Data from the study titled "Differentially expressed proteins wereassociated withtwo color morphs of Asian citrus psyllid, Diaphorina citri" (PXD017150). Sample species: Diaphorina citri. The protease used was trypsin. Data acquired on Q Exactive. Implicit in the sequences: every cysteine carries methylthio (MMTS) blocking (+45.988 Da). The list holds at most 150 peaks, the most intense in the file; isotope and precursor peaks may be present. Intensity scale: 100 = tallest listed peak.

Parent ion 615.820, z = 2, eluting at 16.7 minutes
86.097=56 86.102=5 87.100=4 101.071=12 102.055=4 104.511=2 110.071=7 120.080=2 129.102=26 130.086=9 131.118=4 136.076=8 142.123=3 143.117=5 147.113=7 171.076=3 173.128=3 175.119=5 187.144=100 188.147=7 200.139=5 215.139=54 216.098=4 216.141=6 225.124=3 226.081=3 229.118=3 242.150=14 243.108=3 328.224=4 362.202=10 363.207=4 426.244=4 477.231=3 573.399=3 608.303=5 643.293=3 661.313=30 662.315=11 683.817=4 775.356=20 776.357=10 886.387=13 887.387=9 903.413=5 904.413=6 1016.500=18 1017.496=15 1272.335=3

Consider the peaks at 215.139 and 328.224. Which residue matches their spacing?
The two peaks differ by 113.085; this matches leucine or isoleucine (L/I), residue mass 113.084.

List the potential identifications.
TIIQNPSDSQK [99%]

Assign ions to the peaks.
187.144 = a2; 86.097 = imm. L/I; 215.139 = b2; 661.313 = y6; 129.102 = y1-H2O; 775.356 = y7; 1016.500 = y9; 1017.496 = y9 M+1; 242.150 = int(IQ); 886.387 = y8-NH3; 101.071 = imm. Q; 662.315 = y6 M+1; 362.202 = y3; 776.357 = y7 M+1; 887.387 = y8-NH3 M+1; 130.086 = y1-NH3; 147.113 = y1; 188.147 = a2 M+1; 216.141 = b2 M+1; 903.413 = y8; 328.224 = b3; 363.207 = y3 M+1; 216.098 = int(SQ); 87.100 = imm. L/I M+1; 477.231 = y4; 243.108 = int(QN)